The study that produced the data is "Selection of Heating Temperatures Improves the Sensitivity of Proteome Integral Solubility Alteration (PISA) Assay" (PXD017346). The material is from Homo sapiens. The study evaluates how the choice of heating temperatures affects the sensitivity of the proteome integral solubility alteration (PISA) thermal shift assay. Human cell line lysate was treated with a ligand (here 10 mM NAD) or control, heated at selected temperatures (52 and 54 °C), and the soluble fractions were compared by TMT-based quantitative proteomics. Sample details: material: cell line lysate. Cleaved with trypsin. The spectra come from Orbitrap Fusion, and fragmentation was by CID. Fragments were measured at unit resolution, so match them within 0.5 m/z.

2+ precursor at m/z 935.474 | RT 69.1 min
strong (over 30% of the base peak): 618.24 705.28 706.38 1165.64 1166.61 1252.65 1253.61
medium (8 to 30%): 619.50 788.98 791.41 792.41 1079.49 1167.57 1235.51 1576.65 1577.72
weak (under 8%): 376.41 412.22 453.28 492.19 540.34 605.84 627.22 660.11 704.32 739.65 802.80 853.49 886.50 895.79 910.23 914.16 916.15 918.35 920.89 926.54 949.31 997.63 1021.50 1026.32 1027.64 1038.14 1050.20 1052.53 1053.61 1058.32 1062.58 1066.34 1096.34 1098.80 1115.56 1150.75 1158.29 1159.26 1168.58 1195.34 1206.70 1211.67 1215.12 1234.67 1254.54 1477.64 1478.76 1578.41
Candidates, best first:
* (tmt)-FDPAMFNISPGAVQF [confident]
Modified residues: a TMT 6/10/11-plex tag on the N-terminus | Monoisotopic mass: 1868.9334 Da | Cleavages seen: 8 of 14 | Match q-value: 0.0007 | Protein: NudC domain-containing protein 3 (NUDCD3, Q8IVD9) | Location: 347-361 | Organism: Homo sapiens | Stretches of unproven order: F1-D2, P3-A4, F6-N7, P10-A12, Q14-F15
Ions assigned: y6 at 618.24 | y7 at 705.28 | y10 at 1079.49 | b2 at 492.19 | b4 at 660.11 | b5 at 791.41 | b7 at 1052.53 | b8 at 1165.64 | b9 at 1252.65 | b12 at 1477.64 | b13 at 1576.65 | y10-NH3 at 1062.58 | b9-H2O at 1234.67 | b9-NH3 at 1235.51 | parent-H2O++ at 926.54 | b7 iso1 at 1053.61